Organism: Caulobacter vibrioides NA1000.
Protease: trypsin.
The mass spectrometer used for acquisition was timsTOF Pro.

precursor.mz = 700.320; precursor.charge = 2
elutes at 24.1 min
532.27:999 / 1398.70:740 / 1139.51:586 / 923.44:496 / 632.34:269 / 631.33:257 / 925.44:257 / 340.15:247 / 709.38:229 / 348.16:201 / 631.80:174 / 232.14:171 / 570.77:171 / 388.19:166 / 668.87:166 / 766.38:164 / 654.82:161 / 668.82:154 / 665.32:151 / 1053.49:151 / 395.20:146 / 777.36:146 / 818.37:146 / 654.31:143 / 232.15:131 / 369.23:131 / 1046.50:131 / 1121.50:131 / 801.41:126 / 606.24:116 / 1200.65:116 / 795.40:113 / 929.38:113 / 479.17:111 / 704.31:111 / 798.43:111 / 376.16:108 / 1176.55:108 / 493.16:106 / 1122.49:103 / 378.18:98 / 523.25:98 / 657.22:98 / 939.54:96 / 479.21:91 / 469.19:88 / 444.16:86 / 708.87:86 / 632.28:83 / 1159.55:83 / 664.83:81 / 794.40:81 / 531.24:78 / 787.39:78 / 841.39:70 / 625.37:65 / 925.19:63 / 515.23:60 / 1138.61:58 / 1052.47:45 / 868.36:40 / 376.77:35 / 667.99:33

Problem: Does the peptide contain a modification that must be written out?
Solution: Yes, the peptide bears oxidation on M1.

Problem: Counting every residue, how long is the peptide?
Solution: Length: 11 residues.

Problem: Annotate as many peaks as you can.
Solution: 395.20 is y3, 532.27 is y4, 631.33 is y5, 794.40 is y6, 923.44 is y7, 1052.47 is y8, 1139.51 is y9, 348.16 is b3, 606.24 is b5, 868.36 is b7, 378.18 is y3-NH3, 515.23 is y4-NH3, 777.36 is y6-NH3, 1121.50 is y9-H2O, 1122.49 is y9-NH3

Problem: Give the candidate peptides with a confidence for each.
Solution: M[Oxidation]ISEEYVHYGR (prob. 0.99)

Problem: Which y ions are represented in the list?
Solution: y3, y4, y5, y6, y7, y8 and y9.

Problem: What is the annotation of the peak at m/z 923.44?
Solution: That's y7 at m/z 923.44, in other words the last 7 residues (EYVHYGR), charge 1+.

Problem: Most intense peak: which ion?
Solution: The signal at m/z 532.27 corresponds to y4, namely the last 4 residues (HYGR), charge 1+.